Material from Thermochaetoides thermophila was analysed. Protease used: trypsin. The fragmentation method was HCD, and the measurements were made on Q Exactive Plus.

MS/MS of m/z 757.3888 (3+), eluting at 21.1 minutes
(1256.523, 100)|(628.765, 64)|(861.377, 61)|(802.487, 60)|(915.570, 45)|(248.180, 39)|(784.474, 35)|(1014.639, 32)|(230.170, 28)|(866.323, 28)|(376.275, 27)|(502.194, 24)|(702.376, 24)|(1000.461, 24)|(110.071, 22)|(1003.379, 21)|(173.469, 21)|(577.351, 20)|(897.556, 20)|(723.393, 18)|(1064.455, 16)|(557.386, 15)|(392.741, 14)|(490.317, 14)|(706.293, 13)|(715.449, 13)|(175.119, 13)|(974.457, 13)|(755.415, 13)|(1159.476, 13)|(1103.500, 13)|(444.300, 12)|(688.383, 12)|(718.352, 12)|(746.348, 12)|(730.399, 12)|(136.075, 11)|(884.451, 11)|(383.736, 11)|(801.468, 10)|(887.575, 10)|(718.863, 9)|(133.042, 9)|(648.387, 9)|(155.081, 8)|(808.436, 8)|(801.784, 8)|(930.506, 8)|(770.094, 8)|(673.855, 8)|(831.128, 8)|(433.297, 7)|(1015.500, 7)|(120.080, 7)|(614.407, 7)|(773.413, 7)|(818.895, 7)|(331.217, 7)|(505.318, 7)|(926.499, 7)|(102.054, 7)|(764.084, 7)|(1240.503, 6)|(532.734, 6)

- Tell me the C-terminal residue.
  Arginine, i.e. R.

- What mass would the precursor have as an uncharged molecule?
  2269.145 Da, calculated as (m/z − 1.00728) × 3.

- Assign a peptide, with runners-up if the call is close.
  (+229.16)-TIIGTSLVPGVHC(+57.02)QEC(+57.02)NR
Match confidence: 0.99
Alternative assignments: none close

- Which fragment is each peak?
  102.054 E immonium; 110.071 H immonium; 133.042 C(cam) immonium; 155.081 internal-PG; 175.119 y1; 230.170 cleaved tag; 331.217 b1; 444.300 b2; 502.194 y7^2; 557.386 b3; 614.407 b4; 628.765 y10^2; 706.293 y5; 715.449 b5; 784.474 b6-H2O; 802.487 b6; 866.323 y6; 887.575 a7; 897.556 b7-H2O; 915.570 b7; 1003.379 y7; 1014.639 b8; 1159.476 y9; 1256.523 y10

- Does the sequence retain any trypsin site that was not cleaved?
  Zero.

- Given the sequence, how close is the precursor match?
  m/z calculated: 757.3909. Resulting error: -2.8 ppm.